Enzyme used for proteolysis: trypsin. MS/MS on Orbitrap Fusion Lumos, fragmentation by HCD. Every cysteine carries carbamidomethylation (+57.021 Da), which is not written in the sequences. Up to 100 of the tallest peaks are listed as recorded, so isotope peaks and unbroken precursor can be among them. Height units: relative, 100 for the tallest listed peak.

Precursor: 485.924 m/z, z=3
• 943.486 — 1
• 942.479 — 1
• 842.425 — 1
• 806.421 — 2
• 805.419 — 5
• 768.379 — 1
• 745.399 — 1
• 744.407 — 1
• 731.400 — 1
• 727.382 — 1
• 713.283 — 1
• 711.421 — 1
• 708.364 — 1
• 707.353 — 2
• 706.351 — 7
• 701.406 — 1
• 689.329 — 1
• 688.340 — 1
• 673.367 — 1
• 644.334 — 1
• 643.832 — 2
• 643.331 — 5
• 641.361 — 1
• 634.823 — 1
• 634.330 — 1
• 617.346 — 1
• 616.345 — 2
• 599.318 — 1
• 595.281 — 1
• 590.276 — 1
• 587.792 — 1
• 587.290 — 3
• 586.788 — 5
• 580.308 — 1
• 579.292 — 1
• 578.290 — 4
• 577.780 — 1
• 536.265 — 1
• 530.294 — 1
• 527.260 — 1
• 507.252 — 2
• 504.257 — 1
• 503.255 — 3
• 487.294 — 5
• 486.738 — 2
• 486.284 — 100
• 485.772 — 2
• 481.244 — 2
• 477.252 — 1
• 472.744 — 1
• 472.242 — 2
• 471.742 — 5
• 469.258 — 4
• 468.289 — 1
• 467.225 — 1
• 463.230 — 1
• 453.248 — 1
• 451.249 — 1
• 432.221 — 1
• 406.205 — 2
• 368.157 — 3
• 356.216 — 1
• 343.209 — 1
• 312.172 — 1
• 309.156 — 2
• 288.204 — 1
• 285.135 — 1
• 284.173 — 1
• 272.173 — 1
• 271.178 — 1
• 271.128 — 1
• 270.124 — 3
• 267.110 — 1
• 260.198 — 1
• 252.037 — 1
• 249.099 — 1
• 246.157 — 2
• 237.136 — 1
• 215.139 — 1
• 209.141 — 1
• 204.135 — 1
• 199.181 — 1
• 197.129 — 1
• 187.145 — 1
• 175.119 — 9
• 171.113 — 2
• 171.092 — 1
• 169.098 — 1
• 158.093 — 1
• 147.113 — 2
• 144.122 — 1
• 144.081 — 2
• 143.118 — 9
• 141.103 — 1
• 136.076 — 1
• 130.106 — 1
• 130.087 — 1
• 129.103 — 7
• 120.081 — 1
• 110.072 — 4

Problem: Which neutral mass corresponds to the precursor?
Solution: Mass (neutral) 1454.750 Da, computed as (m/z − 1.00728) × 3.

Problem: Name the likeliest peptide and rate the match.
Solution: GLITEHVQATGSSR (0.99)

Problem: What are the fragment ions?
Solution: 175.119 is y1 +R; 406.205 is y4 +GSS; 507.252 is y5 +T; 578.290 is y6 +A; 706.351 is y7 +Q; 805.419 is y8 +V; 942.479 is y9 +H; 471.742 is y9²⁺; 536.265 is y10²⁺ +E; 586.788 is y11²⁺ +T; 643.331 is y12²⁺ +I; 171.113 is b2 +GL; 158.093 is y1-NH3; 688.340 is y7-H2O; 689.329 is y7-NH3; 463.230 is y9-NH3²⁺; 527.260 is y10-H2O²⁺; 577.780 is y11-H2O²⁺; 634.330 is y12-H2O²⁺; 634.823 is y12-NH3²⁺; 143.118 is a2; 187.145 is int. IT-CO; 197.129 is int. IT-H2O; 209.141 is int. HV-CO; 215.139 is int. IT; 237.136 is int. HV; 249.099 is int. EH-H2O; 267.110 is int. EH; 368.157 is int. TEH; 467.225 is int. TEHV; 481.244 is int. ITEH; 110.072 is immonium H; 144.122 is a2 isotope; 472.242 is y9²⁺ isotope; 472.744 is y9²⁺ 2nd isotope; 579.292 is y6 isotope; 587.290 is y11²⁺ isotope; 587.792 is y11²⁺ 2nd isotope; 643.832 is y12²⁺ isotope; 644.334 is y12²⁺ 2nd isotope; 707.353 is y7 isotope; 806.421 is y8 isotope; 943.486 is y9 isotope

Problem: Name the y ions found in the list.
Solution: y1, y4, y5, y6, y7, y8, y9, y10, y11 and y12.